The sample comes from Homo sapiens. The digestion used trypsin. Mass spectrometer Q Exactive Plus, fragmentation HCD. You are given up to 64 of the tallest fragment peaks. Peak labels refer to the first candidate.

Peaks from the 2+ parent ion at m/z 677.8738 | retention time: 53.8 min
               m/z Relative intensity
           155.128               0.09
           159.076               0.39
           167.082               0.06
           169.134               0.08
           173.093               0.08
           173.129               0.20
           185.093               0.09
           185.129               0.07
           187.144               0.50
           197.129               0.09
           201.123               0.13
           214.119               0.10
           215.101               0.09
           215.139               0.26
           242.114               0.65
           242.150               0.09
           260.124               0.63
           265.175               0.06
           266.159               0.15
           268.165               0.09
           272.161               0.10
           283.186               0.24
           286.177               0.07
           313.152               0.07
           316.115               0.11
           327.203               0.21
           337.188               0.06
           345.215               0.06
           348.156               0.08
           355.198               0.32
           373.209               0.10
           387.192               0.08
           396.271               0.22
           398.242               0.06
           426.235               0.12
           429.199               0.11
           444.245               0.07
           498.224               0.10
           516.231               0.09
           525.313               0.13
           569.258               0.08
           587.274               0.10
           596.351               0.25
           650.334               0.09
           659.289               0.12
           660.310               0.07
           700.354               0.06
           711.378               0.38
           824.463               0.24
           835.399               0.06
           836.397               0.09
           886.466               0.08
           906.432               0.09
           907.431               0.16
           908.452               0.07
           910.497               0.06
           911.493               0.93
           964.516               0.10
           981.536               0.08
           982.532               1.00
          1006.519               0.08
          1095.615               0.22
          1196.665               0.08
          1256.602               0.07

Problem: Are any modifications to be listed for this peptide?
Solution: Yes; a heavy SILAC label on K13.

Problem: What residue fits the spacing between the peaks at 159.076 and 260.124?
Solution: A gap of 101.048 fits threonine (T), residue mass 101.048.

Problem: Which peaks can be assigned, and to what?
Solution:
y1: 155.128
y2: 283.186
y3: 396.271
y4: 525.313
y5: 596.351
y6: 711.378
y7: 824.463
y8: 911.493
y9: 982.532
y10: 1095.615
y11: 1196.665
b2: 159.076
b3: 260.124
b4: 373.209
b5: 444.245
y2-H2O: 265.175
y2-NH3: 266.159
y9-H2O: 964.516
b3-H2O: 242.114
b4-H2O: 355.198
b5-H2O: 426.235
a4: 345.215
internal-AT: 173.093
internal-SI-CO: 173.129
internal-LA: 185.129
internal-TL-CO: 187.144
internal-TL-H2O: 197.129
internal-SI: 201.123
internal-TL: 215.139
internal-LQ: 242.150
internal-ATL-H2O: 268.165
internal-LAS: 272.161
internal-ATL: 286.177
internal-DAE: 316.115
internal-IDAE: 429.199

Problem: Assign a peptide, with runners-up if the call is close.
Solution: SATLASIDAELQK[+8.0142]
Estimated confidence: 99%

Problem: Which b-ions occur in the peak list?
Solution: b2, b3, b4 and b5.

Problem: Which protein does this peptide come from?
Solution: Kinesin-1 heavy chain (KIF5B, P33176), residues 527 to 539.

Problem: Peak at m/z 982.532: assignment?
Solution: What appears at m/z 982.532 is y9, namely the last 9 residues (ASIDAELQK), charge 1+.

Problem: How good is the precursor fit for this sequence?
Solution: Error +7.3 ppm vs. calculated m/z 677.8688.